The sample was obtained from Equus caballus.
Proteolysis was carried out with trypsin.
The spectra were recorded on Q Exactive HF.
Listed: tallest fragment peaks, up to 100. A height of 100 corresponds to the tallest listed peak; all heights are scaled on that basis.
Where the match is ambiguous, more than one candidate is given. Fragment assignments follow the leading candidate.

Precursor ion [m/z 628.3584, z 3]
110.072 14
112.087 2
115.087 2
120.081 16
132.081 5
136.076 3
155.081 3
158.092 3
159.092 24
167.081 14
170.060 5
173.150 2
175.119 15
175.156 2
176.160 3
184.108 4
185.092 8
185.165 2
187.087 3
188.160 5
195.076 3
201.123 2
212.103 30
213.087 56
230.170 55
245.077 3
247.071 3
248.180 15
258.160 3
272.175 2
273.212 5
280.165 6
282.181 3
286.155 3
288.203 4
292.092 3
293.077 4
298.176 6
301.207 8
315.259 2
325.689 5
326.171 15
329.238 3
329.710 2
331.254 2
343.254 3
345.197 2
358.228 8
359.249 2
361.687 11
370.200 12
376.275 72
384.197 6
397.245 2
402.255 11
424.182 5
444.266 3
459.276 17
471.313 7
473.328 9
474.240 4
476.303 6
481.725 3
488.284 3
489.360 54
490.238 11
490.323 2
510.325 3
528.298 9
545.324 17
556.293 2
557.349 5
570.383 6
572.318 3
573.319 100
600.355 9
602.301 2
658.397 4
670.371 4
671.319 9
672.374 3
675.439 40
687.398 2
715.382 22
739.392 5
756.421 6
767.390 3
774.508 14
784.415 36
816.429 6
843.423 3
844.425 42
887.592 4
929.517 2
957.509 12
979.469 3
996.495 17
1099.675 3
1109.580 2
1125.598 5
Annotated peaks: y1 +K[TMT6plex] at 376.275 | y2 +L at 489.360 | y3 +W at 675.439 | y4 +V at 774.508 | y5 +I at 887.592 | y7 +PD at 1099.675 | y12+++ at 528.298 | b1 +[TMT6plex]-A at 301.207 | b2 +T at 402.255 | b3 +G at 459.276 | b4 +N at 573.319 | b5 +P at 670.371 | b6 +N at 784.415 | b8 +PD at 996.495 | b9 +I at 1109.580 | y1-NH3 at 359.249 | y3-NH3++ at 329.710 | b4-NH3 at 556.293 | b6-NH3 at 767.390 | b8-NH3 at 979.469 | a1 at 273.212 | a4 at 545.324 | a6 at 756.421 | int. NP-CO at 184.108 | int. PD-CO at 185.092 | int. NP at 212.103 | int. PD at 213.087 | int. VW-CO at 258.160 | int. VW at 286.155 | int. PDI at 326.171 | int. PNPD at 424.182 | immonium W at 159.092 | intact tag at 230.170
Candidate: [TMT6plex]-ATGNPNPDIVWLK[TMT6plex] (confidence 99%)
Residues the ladder does not order: P7-D8